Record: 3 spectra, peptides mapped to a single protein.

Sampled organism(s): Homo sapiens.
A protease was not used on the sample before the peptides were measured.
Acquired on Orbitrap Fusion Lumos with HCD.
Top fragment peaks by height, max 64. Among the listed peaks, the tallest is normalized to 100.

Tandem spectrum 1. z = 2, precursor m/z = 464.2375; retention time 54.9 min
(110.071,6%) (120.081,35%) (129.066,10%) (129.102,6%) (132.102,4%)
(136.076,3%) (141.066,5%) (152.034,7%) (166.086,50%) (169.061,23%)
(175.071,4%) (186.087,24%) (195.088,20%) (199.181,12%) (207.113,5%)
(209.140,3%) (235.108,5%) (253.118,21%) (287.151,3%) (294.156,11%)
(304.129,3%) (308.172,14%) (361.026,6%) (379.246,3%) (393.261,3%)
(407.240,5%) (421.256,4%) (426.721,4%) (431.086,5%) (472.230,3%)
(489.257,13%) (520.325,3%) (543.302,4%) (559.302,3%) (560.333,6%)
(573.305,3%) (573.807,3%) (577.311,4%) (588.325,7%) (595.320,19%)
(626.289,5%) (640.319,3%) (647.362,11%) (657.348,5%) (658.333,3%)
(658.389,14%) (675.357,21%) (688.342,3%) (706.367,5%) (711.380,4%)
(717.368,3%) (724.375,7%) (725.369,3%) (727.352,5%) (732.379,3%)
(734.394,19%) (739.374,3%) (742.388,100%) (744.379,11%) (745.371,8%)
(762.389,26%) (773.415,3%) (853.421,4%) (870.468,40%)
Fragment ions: imm(F) 120.08; y1+ 166.09; b2-NH3+ 169.06; internal SS 175.07; b2+ 186.09; y2-H2O+ 235.11; y2+ 253.12; y7-H2O++ 426.72; b4-NH3+ 472.23; b4+ 489.26; a5+ 560.33; y5-H2O+ 577.31; b5+ 588.33; y5+ 595.32; a6+ 647.36; b6-H2O+ 657.35; b6-NH3+ 658.33; b6+ 675.36; y6-H2O+ 724.38; y6-NH3+ 725.37; a7+ 734.39; y6+ 742.39; b7-H2O+ 744.38; b7+ 762.39; y7-NH3+ 853.42
Assignment: GQFRVSSF (0.99)

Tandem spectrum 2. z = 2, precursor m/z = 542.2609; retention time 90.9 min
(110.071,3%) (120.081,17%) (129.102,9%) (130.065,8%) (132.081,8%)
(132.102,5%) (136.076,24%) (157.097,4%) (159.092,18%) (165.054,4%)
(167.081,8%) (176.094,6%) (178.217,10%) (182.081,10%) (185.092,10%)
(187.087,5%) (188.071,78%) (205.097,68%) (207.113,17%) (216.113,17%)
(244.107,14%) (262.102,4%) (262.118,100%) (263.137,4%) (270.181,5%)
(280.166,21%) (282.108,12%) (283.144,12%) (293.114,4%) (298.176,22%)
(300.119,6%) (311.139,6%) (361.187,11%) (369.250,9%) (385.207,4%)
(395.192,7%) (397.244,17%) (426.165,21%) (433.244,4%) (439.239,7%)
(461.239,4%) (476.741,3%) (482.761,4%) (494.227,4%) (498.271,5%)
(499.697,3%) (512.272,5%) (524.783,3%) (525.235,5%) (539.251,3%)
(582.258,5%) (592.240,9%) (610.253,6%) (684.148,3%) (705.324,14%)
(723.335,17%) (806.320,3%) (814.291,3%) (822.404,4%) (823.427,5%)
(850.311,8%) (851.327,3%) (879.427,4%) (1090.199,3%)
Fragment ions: imm(F) 120.08; internal VG-CO 129.10; imm(Y) 136.08; internal VG 157.10; imm(W) 159.09; internal PS-H2O 167.08; internal PS 185.09; y1-H2O+ 187.09; y1+ 205.10; y2-H2O+ 244.11; y2+ 262.12; internal IVG 270.18; internal PSI-H2O 280.17; internal DPS-H2O 282.11; a2+ 283.14; internal PSI 298.18; internal DPS 300.12; b2+ 311.14; y3+ 361.19; internal PSIV 397.24; b3+ 426.17; a5+ 582.26; b5-H2O+ 592.24; b5+ 610.25; b6-H2O+ 705.32; b6+ 723.34; b7+ 822.40; b8+ 879.43
Assignment: YFDPSIVGW (0.99)

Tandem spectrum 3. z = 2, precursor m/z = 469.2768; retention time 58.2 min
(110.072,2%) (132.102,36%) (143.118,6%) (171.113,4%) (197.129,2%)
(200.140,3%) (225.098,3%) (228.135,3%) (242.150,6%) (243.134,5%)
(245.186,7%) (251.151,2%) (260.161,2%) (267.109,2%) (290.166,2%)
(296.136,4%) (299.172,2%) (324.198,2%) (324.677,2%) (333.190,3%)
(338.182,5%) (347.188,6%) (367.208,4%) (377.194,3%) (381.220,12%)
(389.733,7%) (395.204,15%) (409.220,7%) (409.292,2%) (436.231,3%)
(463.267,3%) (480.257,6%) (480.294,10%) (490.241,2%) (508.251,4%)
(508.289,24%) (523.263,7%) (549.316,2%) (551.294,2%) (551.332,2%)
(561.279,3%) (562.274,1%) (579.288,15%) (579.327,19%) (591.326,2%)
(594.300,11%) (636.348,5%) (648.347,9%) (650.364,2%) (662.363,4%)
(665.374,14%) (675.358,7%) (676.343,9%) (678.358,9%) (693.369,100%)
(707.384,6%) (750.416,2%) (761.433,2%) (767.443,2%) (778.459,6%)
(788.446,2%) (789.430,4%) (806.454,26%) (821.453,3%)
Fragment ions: imm(H) 110.07; y1+ 132.10; a2+ 143.12; b2+ 171.11; internal NI-CO 200.14; internal SH 225.10; internal NI 228.14; y2+ 245.19; internal HI 251.15; b6++ 290.17; internal ASH 296.14; internal IAN 299.17; b7-H2O++ 338.18; b7++ 347.19; a4+ 367.21; b4-H2O+ 377.19; b4+ 395.20; internal ASHI 409.22; internal HIAN 436.23; a5+ 480.29; b5+ 508.29; a6+ 551.33; b6+ 579.33; a7+ 665.37; b7-H2O+ 675.36; b7-NH3+ 676.34; b7+ 693.37; y7-NH3+ 750.42; y7+ 767.44; a8+ 778.46; b8-H2O+ 788.45; b8-NH3+ 789.43; b8+ 806.45; y8-NH3+ 821.45
Assignment: VASHIANIL (0.99)

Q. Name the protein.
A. Apolipoprotein B-100 (APOB, P04114).